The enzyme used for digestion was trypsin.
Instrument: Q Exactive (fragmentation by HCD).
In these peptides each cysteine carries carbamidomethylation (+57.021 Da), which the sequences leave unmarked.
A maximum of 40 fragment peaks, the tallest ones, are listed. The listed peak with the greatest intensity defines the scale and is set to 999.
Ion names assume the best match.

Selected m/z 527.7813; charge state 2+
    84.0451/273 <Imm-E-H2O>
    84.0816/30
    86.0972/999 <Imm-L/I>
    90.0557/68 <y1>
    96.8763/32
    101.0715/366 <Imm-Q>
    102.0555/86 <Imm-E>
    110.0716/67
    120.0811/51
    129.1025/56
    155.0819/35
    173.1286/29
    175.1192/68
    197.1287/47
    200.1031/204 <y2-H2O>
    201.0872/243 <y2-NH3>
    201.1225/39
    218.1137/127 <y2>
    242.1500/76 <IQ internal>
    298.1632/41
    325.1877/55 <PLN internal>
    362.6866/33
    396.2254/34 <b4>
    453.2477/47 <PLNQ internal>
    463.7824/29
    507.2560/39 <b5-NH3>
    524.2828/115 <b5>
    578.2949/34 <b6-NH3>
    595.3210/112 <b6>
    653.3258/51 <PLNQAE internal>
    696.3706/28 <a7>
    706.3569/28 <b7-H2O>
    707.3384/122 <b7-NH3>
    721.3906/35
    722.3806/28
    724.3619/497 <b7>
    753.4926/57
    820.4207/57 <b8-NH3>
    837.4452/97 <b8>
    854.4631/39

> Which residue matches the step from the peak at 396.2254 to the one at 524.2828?
Observed 128.0574, residue mass 128.0586, matched to glutamine (Q).

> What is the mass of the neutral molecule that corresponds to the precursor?
Taking the proton mass 1.00728 off the m/z and then multiplying by 2 gives 1053.548 Da.

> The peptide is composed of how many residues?
Residues: 10.

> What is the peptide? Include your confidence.
APLNQAEIQA
Certainty: 99%

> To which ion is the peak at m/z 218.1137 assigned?
Peak m/z 218.1137 -> y2: the last 2 residues (QA), charge 1+.